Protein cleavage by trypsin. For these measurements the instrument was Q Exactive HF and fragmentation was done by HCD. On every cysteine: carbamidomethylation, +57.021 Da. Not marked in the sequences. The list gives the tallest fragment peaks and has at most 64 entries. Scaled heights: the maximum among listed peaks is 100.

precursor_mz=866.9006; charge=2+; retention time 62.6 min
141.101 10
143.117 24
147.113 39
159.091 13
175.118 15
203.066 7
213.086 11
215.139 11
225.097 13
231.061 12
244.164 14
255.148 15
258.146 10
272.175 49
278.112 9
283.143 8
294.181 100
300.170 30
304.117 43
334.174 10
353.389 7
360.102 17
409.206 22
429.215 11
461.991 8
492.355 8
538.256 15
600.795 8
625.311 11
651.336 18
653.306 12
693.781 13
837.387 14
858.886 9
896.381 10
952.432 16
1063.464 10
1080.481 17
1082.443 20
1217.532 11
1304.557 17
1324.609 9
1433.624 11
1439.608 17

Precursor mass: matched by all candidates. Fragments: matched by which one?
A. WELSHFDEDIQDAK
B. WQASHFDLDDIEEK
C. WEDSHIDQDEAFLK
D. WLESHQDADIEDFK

D - WLESHQDADIEDFK. Matched fragment ions of the b and y series: 6 for A, 1 for B, 1 for C and 17 for D.

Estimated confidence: 90%
Peak assignments: 147.113 = y1, 159.091 = imm(W), 225.097 = int SH, 272.175 = a2, 294.181 = y2, 300.170 = b2, 409.206 = y3, 429.215 = b3, 538.256 = y4, 625.311 = a5, 651.336 = y5, 653.306 = b5, 837.387 = y7, 896.381 = b7, 952.432 = y8, 1063.464 = y9-NH3, 1080.481 = y9, 1082.443 = b9, 1217.532 = y10, 1304.557 = y11, 1433.624 = y12, 1439.608 = b12